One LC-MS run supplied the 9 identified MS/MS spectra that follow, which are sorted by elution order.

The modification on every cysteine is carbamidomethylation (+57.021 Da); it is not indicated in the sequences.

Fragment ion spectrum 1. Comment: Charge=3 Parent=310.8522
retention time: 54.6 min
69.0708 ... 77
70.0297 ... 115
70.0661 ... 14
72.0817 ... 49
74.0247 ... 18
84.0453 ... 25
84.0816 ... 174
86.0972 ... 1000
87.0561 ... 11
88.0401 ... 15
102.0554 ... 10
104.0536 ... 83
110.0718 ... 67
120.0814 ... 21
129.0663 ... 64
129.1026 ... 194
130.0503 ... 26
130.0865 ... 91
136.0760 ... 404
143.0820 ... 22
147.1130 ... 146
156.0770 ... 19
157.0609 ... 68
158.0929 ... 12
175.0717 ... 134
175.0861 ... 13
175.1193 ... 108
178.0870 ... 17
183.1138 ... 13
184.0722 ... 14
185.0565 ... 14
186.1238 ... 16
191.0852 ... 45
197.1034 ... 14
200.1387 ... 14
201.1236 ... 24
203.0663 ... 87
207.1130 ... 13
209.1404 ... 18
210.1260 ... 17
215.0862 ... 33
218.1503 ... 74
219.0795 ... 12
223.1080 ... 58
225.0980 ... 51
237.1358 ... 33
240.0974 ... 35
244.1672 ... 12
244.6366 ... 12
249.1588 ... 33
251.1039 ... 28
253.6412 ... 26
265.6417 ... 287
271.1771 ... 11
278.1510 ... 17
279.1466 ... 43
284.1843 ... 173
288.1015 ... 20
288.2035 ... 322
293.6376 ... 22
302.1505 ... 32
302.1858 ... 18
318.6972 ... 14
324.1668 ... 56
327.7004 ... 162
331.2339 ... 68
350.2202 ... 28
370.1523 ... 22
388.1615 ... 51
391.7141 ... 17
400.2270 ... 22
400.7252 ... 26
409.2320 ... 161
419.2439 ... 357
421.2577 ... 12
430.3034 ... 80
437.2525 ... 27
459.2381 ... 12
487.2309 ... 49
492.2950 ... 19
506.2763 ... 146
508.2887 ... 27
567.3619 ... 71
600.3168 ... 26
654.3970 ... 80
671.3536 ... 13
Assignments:
ion	m/z
y1	147.11
y2	218.15
y3	331.23
y4	430.30
y5	567.36
y5²⁺	284.18
y6	654.40
y6²⁺	327.70
y7²⁺	409.23
b5	600.32
y1-H2O	129.10
y1-NH3	130.09
y2-H2O	200.14
y2-NH3	201.12
y6-H2O²⁺	318.70
y7-H2O²⁺	400.23
a2	249.16
internal SH-CO	197.10
internal HV-CO	209.14
internal YS-CO	223.11
internal SH	225.10
internal HV	237.14
internal YS	251.10
internal SHV	324.17
internal HVI	350.22
internal YSH-H2O	370.15
internal YSH	388.16
internal HVIA	421.26
internal SHVI	437.25
internal YSHV	487.23
immonium V	72.08
immonium K-NH3	84.08
immonium L/I	86.10
immonium H	110.07
immonium Y	136.08
Shortlist:
- IYSHVIAK, probability 0.99

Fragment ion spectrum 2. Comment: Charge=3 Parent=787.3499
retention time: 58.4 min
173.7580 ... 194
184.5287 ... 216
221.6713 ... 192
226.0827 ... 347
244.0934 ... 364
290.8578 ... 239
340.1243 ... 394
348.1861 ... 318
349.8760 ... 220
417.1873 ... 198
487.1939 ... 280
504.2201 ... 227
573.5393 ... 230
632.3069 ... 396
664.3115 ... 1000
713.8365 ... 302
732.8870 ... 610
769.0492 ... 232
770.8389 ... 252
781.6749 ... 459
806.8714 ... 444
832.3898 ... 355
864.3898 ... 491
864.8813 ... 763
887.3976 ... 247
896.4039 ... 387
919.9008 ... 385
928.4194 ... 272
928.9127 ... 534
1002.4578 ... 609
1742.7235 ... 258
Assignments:
ion	m/z
y3	348.19
y11²⁺	664.31
y12²⁺	713.84
y14²⁺	806.87
y15²⁺	864.39
y16²⁺	928.42
b2	244.09
y11-CH4SO²⁺	632.31
y15-CH4SO²⁺	832.39
y16-NH3²⁺	919.90
b2-H2O	226.08
b3-H2O	340.12
b4-H2O	487.19
precursor-NH3³⁺	781.67
internal NNFQ	504.22
Shortlist:
- ENNFQDGEVPHRDM(+15.99)PTESNK, probability 0.90

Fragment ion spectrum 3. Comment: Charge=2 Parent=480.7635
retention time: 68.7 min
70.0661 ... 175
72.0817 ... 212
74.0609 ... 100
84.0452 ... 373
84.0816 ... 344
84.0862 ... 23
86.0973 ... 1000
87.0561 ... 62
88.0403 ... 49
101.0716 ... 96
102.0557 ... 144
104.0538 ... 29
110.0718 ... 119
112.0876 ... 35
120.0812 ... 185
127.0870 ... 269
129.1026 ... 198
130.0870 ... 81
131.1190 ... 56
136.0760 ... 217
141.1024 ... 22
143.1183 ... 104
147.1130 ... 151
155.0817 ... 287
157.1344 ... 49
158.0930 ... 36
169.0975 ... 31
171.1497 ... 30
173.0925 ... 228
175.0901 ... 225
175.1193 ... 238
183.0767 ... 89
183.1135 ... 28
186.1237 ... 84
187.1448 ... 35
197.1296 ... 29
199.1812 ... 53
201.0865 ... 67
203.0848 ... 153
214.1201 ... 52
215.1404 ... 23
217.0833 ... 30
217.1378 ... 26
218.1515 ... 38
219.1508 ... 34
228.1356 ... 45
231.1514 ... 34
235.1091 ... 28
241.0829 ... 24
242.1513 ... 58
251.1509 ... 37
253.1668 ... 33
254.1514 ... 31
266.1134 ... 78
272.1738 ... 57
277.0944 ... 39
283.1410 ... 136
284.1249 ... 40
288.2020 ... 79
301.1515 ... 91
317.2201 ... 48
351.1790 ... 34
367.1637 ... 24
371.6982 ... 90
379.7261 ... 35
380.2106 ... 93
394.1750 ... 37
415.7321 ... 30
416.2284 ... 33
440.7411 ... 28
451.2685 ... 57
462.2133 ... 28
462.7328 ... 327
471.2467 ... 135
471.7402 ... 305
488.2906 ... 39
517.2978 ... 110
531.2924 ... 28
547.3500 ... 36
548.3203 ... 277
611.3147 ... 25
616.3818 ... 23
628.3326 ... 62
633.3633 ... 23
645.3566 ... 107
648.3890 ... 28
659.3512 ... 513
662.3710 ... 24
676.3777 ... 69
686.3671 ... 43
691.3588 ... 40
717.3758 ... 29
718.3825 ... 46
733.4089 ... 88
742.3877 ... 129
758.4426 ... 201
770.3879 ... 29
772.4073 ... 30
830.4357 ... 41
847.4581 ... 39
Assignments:
ion	m/z
y1	147.11
y3	317.22
y5	517.30
y6	645.36
y7	758.44
y7²⁺	379.73
b2	203.08
y1-H2O	129.10
y1-NH3	130.09
y6-NH3	628.33
a2	175.09
immonium E-H2O	84.05
immonium K-NH3	84.08
immonium L/I	86.10
immonium Q	101.07
immonium E	102.06
immonium M	104.05
Shortlist:
- AMLQAEGIK, probability 0.95

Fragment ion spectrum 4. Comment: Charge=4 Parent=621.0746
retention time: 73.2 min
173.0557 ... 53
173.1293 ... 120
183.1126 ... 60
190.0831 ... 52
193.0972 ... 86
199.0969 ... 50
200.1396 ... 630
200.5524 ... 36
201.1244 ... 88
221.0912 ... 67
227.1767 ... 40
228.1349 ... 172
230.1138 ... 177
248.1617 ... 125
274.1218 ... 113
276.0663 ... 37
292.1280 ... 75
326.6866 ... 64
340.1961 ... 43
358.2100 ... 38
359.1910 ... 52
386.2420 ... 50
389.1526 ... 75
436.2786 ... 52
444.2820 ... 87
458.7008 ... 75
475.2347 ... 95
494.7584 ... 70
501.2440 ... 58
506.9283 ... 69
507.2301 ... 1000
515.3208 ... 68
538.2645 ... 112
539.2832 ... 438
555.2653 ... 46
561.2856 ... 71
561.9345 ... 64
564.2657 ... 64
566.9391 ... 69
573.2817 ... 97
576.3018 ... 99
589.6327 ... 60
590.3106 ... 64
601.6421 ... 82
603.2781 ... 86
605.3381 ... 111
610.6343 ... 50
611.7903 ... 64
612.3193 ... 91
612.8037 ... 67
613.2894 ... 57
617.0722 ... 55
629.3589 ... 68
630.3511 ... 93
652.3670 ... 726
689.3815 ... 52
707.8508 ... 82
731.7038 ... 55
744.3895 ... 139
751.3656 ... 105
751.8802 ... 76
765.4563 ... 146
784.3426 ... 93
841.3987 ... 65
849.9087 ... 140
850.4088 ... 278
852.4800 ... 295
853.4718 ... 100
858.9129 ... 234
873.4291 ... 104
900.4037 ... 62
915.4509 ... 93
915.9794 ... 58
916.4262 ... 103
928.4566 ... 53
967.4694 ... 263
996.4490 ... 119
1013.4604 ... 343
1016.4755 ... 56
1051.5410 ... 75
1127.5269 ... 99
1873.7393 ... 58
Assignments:
ion	m/z
y2	248.16
y4	539.28
y5	652.37
y5²⁺	326.69
y6	765.46
y7	852.48
b4	386.24
b7	629.36
b9	873.43
b13²⁺	707.85
b14²⁺	751.37
b14³⁺	501.24
b16²⁺	858.91
b17²⁺	915.45
b17³⁺	610.63
y3-H2O	358.21
y3-NH3	359.19
b11-NH3²⁺	561.29
b16-H2O²⁺	849.91
b16-NH3²⁺	850.41
Shortlist:
- KGSITAAEDKHEFSQSIIYQTK, probability 0.90

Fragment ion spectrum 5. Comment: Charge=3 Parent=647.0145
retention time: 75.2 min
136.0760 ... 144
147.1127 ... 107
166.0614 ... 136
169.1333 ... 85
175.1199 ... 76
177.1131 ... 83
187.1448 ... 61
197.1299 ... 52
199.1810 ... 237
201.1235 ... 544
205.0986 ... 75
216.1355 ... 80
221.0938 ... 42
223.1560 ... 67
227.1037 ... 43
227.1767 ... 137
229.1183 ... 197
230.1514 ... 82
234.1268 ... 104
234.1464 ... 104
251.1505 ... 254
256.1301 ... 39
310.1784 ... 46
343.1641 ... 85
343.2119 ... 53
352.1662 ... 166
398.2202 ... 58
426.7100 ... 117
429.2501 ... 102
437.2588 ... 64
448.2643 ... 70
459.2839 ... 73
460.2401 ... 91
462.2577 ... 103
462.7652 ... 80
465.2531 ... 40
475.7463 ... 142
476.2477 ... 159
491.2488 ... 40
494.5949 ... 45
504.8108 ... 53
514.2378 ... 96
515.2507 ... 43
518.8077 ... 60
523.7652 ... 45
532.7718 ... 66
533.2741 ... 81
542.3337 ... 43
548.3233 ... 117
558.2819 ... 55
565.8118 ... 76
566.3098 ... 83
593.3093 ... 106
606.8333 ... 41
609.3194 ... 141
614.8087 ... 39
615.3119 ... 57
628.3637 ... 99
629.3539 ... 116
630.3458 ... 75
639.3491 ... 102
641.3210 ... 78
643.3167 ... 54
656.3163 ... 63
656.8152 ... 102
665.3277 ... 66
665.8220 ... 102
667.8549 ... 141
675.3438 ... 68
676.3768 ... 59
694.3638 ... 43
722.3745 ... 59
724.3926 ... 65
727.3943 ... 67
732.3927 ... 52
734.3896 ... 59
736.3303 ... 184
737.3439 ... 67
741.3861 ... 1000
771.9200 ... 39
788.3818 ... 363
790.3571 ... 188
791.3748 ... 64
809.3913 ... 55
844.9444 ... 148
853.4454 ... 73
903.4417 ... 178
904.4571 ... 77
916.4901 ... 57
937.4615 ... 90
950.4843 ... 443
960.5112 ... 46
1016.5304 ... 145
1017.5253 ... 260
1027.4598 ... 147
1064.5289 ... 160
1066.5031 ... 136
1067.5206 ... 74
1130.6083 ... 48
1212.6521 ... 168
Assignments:
ion	m/z
y1	147.11
y2	234.15
y4	460.24
y6	675.34
y7	790.36
y8	903.44
y9	1016.53
y11	1212.65
y11²⁺	606.83
y15²⁺	844.94
y16³⁺	609.32
b2	251.15
b3	398.22
b6	727.39
b8²⁺	462.26
b9²⁺	518.81
b15²⁺	853.45
y2-H2O	216.14
y16-H2O²⁺	904.46
a2	223.16
Shortlist:
- IHFNSKPVIIDTNPESK, probability 0.99

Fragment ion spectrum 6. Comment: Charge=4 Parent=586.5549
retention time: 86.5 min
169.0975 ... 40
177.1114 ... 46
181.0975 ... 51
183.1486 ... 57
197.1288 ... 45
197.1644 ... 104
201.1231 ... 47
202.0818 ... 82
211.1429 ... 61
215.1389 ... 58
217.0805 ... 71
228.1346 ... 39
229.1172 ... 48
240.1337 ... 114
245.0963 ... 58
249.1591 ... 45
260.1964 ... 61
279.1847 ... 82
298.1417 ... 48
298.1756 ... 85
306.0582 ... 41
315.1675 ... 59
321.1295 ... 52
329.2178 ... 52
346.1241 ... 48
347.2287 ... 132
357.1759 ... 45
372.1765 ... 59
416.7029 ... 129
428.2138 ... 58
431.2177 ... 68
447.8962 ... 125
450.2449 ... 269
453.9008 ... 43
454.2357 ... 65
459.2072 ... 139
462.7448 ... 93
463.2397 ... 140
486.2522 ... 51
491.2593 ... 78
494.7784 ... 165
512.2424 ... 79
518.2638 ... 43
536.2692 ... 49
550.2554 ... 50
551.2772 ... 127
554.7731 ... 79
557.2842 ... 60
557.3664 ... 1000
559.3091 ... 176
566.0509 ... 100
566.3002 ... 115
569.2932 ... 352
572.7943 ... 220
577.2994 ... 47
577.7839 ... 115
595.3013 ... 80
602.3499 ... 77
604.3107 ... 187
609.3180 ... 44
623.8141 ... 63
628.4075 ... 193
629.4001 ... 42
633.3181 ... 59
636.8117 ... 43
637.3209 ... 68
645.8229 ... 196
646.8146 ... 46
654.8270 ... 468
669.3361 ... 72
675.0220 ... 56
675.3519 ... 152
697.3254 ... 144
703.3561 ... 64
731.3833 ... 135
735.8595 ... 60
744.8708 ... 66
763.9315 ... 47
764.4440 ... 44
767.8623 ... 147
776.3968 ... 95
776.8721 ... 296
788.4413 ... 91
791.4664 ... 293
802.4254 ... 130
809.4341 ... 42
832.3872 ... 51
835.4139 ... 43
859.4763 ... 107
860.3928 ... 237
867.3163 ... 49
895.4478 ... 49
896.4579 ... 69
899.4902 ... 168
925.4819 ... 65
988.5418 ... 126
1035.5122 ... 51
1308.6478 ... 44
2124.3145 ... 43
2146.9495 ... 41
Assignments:
ion	m/z
y2	260.20
y3	347.23
y5	557.37
y5²⁺	279.18
y6	628.41
y7	791.47
b10²⁺	604.31
b11	1308.65
b11²⁺	654.83
b12²⁺	703.36
b13²⁺	776.87
y3-H2O	329.22
b2-H2O	240.13
b10-H2O²⁺	595.30
b11-H2O²⁺	645.82
b13-H2O²⁺	767.86
internal PIS	298.18
Shortlist:
- EKDELLHVQDTPM(+15.99)YAPISLK, probability 0.90

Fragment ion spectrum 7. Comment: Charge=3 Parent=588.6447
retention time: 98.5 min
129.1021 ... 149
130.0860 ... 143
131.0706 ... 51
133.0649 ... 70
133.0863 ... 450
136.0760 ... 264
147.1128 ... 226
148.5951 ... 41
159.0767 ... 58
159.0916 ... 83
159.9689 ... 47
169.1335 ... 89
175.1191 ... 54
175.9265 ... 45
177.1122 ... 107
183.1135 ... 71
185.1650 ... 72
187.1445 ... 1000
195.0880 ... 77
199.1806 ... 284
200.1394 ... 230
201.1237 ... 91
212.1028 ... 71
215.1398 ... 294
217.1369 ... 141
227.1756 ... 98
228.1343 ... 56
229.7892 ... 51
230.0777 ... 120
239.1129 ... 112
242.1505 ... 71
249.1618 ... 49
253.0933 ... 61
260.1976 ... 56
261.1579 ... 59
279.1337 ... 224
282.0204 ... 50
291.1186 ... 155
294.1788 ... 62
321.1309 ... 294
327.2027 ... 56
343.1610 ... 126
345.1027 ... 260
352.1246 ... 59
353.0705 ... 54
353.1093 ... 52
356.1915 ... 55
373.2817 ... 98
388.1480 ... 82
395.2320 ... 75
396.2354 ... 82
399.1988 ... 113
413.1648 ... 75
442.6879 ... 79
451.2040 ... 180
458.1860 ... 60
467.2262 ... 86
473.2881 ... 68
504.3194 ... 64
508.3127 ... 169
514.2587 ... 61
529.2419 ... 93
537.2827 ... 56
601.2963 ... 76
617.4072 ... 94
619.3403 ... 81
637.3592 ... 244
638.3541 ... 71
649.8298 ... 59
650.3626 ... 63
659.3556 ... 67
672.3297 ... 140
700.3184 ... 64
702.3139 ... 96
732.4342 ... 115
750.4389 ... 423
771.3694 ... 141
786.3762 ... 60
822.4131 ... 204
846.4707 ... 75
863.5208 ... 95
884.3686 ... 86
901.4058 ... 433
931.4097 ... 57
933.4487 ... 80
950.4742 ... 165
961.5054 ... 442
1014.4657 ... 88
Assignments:
ion	m/z
y1	147.11
y2	294.18
y3	395.23
y4	508.31
y5	637.36
y6	750.44
y7	863.52
b4	514.26
b5	601.30
b6	672.33
b7	786.38
b8	901.41
b8²⁺	451.20
b9	1014.47
y1-H2O	129.10
y1-NH3	130.09
y5-H2O	619.34
y6-H2O	732.43
y8-NH3	961.51
b8-NH3	884.37
b8-NH3²⁺	442.69
internal NDL	343.16
internal DSAN	388.15
Shortlist:
- IREDSANDLLELTFK, probability 0.99

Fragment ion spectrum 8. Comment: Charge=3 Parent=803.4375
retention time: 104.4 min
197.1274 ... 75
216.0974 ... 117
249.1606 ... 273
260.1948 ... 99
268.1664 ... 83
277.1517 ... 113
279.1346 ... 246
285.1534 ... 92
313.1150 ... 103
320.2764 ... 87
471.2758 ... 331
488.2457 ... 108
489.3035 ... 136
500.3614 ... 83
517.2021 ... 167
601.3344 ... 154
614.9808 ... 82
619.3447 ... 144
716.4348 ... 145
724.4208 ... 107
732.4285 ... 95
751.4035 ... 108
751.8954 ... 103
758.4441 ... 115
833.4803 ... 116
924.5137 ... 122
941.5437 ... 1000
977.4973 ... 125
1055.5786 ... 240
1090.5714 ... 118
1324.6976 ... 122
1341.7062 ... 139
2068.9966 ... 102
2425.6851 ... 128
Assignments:
ion	m/z
y2	260.19
y5	489.30
y7	716.43
y9	941.54
y9²⁺	471.28
y10	1055.58
y13	1341.71
b2	277.15
b5	619.34
b6	732.43
b7	833.48
y9-NH3	924.51
y13-NH3	1324.70
b4-H2O	488.25
b5-H2O	601.33
a2	249.16
internal SQ	216.10
Shortlist:
- YLQTIITAYASQNPQNLSAALK, probability 0.90

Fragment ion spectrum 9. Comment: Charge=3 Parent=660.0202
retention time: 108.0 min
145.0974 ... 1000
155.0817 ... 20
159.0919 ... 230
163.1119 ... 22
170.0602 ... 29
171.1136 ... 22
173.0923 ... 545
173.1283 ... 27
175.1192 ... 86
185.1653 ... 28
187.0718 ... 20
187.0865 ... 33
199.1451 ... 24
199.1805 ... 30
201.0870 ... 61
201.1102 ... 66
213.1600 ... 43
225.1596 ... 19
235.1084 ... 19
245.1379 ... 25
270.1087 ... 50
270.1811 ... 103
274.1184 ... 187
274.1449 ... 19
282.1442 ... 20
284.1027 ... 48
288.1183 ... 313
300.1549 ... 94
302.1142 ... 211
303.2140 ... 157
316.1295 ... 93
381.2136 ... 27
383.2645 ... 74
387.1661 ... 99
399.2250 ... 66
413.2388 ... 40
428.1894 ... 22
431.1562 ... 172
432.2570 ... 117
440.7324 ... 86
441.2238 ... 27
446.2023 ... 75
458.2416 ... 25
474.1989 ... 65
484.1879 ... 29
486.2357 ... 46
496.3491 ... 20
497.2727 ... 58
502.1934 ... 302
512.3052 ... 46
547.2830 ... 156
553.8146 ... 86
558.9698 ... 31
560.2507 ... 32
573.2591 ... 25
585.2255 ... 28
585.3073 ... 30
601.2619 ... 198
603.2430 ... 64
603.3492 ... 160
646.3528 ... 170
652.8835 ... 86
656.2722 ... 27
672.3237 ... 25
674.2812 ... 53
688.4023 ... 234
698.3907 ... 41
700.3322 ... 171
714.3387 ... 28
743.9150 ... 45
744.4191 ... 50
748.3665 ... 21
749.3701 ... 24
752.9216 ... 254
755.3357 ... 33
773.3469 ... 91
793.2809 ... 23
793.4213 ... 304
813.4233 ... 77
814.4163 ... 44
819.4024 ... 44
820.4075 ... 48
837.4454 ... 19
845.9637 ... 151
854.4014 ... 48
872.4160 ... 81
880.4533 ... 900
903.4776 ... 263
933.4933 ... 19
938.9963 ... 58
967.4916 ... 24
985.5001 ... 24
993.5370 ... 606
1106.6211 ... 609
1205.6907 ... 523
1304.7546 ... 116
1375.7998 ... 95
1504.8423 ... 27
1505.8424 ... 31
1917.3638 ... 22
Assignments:
ion	m/z
y1	175.12
y2	303.21
y3	432.26
y4	547.28
y4²⁺	274.14
y5	646.35
y6	793.42
y7	880.45
y7²⁺	440.73
y8	993.54
y8²⁺	497.27
y9	1106.62
y9²⁺	553.81
y10	1205.69
y10²⁺	603.35
y11	1304.75
y11²⁺	652.88
y12	1375.80
y12²⁺	688.40
y13	1504.84
y13²⁺	752.92
y14²⁺	845.96
y15²⁺	903.48
y16²⁺	939.00
b2	173.09
b3	288.12
b4	474.20
b5	603.24
b6	674.28
b7	773.35
b8	872.42
b9	985.50
y13-H2O²⁺	743.92
y14-NH3²⁺	837.45
b2-H2O	155.08
b3-H2O	270.11
b5-H2O	585.23
b6-H2O	656.27
b7-H2O	755.34
b8-H2O	854.40
b9-H2O	967.49
a2	145.10
a4	446.20
internal AV	171.11
internal VL-CO	185.17
internal AD	187.07
internal VV	199.15
internal EA	201.09
internal VL	213.16
internal SF	235.11
internal AVV	270.18
internal DW-CO	274.12
internal EAV-H2O	282.14
internal EAV	300.15
internal DW	302.11
internal WE	316.13
internal AVVL	383.26
internal WEA	387.17
internal EAVV	399.23
internal DWE	431.16
internal WEAV	486.24
internal ADWE	502.19
immonium W	159.09
y13-H2O²⁺+i	744.42
y13+i	1505.84
Shortlist:
- TADWEAVVLISFVDEKR, probability 0.90

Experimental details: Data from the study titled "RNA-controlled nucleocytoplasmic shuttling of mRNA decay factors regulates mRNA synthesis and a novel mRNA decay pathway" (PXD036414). Sample organism: Saccharomyces cerevisiae. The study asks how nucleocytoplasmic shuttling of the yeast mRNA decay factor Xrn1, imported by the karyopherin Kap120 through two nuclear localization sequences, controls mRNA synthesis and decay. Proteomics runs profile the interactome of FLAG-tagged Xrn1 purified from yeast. Sample conditions: treatment: anti-FLAG pull-down (bait Xrn1-FLAG); extract: SDS-PAGE in-gel tryptic digest. The peptides come from proteins digested with trypsin. The mass spectrometer used was Q Exactive, with HCD as the fragmentation method.